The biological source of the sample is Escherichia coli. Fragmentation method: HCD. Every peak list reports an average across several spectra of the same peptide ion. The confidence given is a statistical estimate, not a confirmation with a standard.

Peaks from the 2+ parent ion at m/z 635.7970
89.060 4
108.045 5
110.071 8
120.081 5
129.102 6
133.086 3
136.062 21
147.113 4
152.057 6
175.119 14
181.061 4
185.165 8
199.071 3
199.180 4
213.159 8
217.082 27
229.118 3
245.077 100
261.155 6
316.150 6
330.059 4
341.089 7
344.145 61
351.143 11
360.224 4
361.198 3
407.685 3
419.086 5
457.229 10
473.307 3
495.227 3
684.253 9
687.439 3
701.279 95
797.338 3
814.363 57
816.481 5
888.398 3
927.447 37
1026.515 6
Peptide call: DEVILPY(ph)WR (99%)
Molecular formula: C57H84N13O18P | Monoisotopic mass: 1269.5795 Da | Intensity explained: 81% | Bonds covered: 6 of 8 | Stretches of unproven order: D1-E2, P6-Y7
Assignments: 175.119 y1 | 361.198 y2 | 701.279 y4 | 351.143 y4²⁺ | 814.363 y5 | 407.685 y5²⁺ | 927.447 y6 | 1026.515 y7 | 245.077 b2 | 344.145 b3 | 457.229 b4 | 684.253 y4-NH3 | 797.338 y5-NH3 | 217.082 a2 | 316.150 a3 | 185.165 int. VI-CO | 213.159 int. VI | 229.118 int. EV | 341.089 int. PY(ph)